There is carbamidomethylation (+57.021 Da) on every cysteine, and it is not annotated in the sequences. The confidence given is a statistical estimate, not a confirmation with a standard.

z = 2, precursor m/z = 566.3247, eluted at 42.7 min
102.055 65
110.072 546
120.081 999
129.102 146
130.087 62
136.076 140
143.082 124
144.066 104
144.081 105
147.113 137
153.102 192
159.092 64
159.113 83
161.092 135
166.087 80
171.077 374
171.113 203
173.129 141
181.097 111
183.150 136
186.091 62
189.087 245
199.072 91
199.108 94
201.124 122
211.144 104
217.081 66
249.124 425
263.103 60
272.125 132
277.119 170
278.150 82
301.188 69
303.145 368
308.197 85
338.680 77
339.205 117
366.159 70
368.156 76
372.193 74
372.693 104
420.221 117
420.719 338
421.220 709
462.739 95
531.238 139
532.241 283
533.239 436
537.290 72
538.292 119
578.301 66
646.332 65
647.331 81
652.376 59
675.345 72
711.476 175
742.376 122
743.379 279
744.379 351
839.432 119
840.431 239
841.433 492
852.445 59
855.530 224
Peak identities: y1 +K (147.113) | y6 (711.476) | y8 +GS (855.530) | b2 +FE (277.119) | y1-H2O (129.102) | y1-NH3 (130.087) | a2 (249.124) | imm E (102.055) | imm F (120.081)
Interpretation: FEGSPLQILK [90%]
Mods: none
Theoretical neutral mass: 1130.6336 Da
Mass error: +1.1 ppm
Intensity explained: 21%
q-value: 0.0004
Species: Saccharomyces cerevisiae
Order not fixed by the main ion series: F1-E2, G3-S4, P5-L9

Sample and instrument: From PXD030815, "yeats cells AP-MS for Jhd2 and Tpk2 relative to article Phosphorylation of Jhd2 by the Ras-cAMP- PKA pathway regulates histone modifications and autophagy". Sample species: Saccharomyces cerevisiae. Recorded for this sample: material: affinity-purified protein complexes from cell lysate; medium: YPD rich medium; time: grown to OD600 1.0; extract: anti-FLAG or IgG bead affinity purification, on-bead trypsin digest. Digestion of the proteins employed trypsin. Fragmentation: HCD; instrument: Q Exactive HF.